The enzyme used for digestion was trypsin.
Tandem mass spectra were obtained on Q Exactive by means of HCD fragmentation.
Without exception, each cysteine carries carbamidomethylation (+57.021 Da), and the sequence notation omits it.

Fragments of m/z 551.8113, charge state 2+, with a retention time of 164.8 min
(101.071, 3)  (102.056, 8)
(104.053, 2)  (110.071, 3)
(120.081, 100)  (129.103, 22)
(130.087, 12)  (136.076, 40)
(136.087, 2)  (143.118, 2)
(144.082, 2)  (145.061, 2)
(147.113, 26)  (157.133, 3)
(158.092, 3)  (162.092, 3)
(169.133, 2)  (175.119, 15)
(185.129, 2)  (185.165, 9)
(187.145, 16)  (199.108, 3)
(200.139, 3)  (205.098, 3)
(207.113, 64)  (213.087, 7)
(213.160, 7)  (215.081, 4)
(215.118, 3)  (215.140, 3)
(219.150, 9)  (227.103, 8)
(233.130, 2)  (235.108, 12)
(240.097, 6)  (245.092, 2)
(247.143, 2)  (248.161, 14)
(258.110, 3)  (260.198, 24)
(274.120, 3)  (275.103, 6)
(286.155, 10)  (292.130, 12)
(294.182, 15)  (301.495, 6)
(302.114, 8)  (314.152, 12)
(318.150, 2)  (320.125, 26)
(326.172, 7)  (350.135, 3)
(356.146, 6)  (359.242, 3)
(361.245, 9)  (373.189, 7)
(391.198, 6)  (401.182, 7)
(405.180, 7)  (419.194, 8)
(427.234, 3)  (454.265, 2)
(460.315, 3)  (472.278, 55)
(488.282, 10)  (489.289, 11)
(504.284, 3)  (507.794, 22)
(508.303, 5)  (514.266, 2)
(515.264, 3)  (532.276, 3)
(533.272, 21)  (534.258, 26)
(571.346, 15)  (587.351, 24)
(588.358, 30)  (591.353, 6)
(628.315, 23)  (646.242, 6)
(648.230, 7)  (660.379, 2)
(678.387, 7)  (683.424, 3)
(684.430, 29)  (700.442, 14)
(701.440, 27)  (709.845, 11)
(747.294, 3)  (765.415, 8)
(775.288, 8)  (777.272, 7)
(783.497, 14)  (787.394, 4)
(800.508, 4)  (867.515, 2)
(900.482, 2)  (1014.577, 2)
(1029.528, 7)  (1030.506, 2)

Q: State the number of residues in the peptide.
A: Peptide length = 10 residues.

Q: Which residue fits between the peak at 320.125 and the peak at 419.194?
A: With a residue mass of 99.068, valine (V) matches the gap of 99.069.

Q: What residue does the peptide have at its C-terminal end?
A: Lysine (K).

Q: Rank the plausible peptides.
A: GDFVIVDPIK, 98%

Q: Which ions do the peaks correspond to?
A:
120.081,immonium F
472.278,y4
684.430,y6
147.113,y1
320.125,b3
260.198,y2
129.103,y1-H2O
571.346,y5
783.497,y7
130.087,y1-NH3
292.130,a3
419.194,b4
302.114,b3-H2O
326.172,internal DPI
401.182,b4-H2O
391.198,a4
504.284,a5
532.276,b5
145.061,a2
454.265,y4-H2O
514.266,b5-H2O

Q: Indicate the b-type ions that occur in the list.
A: b3, b4 and b5.

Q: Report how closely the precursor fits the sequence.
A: Calculation gives m/z 551.8108, hence an error of +0.9 ppm.